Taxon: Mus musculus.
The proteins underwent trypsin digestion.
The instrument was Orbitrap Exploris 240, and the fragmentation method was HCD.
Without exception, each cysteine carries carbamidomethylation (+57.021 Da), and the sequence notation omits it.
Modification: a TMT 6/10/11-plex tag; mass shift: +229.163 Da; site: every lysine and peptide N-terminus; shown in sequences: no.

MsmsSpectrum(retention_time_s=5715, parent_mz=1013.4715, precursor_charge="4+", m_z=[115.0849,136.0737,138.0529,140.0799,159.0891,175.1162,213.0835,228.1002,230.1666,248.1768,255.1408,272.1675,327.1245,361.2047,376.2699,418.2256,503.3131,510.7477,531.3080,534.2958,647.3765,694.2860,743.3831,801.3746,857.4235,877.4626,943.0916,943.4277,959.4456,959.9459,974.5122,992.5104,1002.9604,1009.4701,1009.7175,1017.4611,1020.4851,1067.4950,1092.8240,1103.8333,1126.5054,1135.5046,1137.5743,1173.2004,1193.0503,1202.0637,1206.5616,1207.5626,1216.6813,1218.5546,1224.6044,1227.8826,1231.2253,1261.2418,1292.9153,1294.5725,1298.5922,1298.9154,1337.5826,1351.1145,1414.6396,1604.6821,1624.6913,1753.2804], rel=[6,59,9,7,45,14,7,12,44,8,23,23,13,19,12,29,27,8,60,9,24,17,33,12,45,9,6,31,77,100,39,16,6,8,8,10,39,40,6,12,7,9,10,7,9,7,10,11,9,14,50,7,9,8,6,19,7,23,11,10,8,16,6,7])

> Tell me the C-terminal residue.
R, that is, arginine.

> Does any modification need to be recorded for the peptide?
Modifications to report: none.

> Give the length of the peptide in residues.
The peptide is 31 residues long.

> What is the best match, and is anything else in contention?
* MGLPDNYWQLSDVNRDYRVCDSYPTELYVPR - confident, 99%

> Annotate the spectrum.
m/z 136.0737: Y immonium
m/z 159.0891: W immonium
m/z 175.1162: y1
m/z 213.0835: int(PD)
m/z 230.1666: cleaved tag
m/z 255.1408: y2-17
m/z 272.1675: y2
m/z 327.1245: int(PDN)
m/z 361.2047: b1
m/z 418.2256: b2
m/z 503.3131: a3
m/z 531.3080: b3
m/z 534.2958: y4
m/z 647.3765: y5
m/z 743.3831: b5
m/z 801.3746: y19^3+
m/z 857.4235: b6
m/z 877.4626: y7
m/z 943.0916: b21^3+
m/z 959.4456: y15^2+
m/z 959.9459: y15^2+ M+1
m/z 974.5122: y8
m/z 1020.4851: b7
m/z 1067.4950: b16^2+
m/z 1135.5046: b26^3+
m/z 1137.5743: y9
m/z 1173.2004: b27^3+
m/z 1193.0503: y19-17^2+
m/z 1206.5616: b8
m/z 1207.5626: b8 M+1
m/z 1218.5546: b18-17^2+
m/z 1224.6044: y10
m/z 1292.9153: b30^3+
m/z 1414.6396: y23-17^2+